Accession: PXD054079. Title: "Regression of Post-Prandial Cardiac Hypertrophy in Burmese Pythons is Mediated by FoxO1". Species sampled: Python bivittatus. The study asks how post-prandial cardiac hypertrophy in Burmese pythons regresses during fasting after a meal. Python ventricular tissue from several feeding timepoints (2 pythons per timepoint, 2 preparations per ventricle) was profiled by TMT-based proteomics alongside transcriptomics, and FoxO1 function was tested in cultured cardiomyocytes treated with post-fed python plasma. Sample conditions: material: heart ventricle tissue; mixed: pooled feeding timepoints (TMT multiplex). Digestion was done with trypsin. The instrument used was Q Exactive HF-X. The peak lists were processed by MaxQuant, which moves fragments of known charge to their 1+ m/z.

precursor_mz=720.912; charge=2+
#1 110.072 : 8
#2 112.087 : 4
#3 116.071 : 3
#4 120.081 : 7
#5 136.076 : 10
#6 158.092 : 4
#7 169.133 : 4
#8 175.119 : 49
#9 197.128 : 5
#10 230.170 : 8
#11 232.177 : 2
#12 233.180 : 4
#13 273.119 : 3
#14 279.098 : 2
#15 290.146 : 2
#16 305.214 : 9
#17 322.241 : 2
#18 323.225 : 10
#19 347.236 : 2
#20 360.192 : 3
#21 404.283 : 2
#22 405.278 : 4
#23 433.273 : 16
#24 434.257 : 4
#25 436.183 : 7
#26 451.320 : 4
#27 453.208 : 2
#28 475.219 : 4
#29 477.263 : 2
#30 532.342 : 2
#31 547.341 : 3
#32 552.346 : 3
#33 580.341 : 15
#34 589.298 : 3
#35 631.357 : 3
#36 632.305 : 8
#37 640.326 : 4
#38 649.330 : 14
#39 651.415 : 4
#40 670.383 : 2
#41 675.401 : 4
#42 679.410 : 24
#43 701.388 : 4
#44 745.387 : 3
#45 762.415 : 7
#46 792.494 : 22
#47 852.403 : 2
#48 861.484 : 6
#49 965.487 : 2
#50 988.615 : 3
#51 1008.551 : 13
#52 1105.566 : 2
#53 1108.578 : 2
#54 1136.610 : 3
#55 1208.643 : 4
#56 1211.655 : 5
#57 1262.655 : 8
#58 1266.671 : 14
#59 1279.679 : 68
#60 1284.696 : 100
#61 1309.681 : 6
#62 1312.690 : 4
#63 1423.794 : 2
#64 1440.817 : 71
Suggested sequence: (+304.21)-QFVLPVYDR (99%)
PTMs: a TMTpro tag on the N-terminus; Calculated monoisotopic mass: 1439.8097 Da; Matched intensity: 51%; Cleavages seen: 7 of 8; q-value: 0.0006; From protein: Apolipoprotein B-100 (APOB, A0A9F3QUS3); Position in protein: 3649-3657; Neutral mass: 1439.809 Da; Residues whose order the peaks leave open: P5-V6
Peak assignments: Imm-R-NH3 (112.087); Imm-F (120.081); Imm-Y (136.076); y1-NH3+ (158.092); y1+ (175.119); y2-NH3+ (273.119); y2+ (290.146); tag ion (305.214); int. PVY (360.192); a1+ (405.278); b1+ (433.273); y3-NH3+ (436.183); y3+ (453.208); int. PVYD (475.219); a2+ (552.346); b2+ (580.341); y5-NH3+ (632.305); y5+ (649.330); a3+ (651.415); b3+ (679.410); y6-NH3+ (745.387); y6+ (762.415); b4+ (792.494); y7+ (861.484); b6+ (988.615); y8+ (1008.551); precursor+ (1440.817)